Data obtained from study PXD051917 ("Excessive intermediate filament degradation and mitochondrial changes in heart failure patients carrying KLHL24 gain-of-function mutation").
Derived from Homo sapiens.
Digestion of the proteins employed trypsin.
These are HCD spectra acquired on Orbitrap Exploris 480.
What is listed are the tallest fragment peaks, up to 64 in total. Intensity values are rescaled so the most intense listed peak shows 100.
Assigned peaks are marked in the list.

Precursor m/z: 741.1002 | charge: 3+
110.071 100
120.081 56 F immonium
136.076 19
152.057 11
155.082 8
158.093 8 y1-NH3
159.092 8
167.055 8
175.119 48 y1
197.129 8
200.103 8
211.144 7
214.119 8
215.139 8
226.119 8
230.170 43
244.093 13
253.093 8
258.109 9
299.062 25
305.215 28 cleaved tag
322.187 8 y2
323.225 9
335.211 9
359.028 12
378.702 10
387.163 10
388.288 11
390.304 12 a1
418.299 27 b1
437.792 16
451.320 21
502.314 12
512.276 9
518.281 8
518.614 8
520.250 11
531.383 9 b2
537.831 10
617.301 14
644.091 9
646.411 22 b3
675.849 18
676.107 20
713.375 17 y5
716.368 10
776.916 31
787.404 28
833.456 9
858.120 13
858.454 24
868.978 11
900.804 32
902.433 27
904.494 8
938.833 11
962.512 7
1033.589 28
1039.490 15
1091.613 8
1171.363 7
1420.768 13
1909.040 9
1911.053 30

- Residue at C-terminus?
  The residue is arginine (R).

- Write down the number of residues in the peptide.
  13 residues.

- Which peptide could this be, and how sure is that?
  (tmtpro)-LIDLSEK(tmtpro)TPFFFR (very high)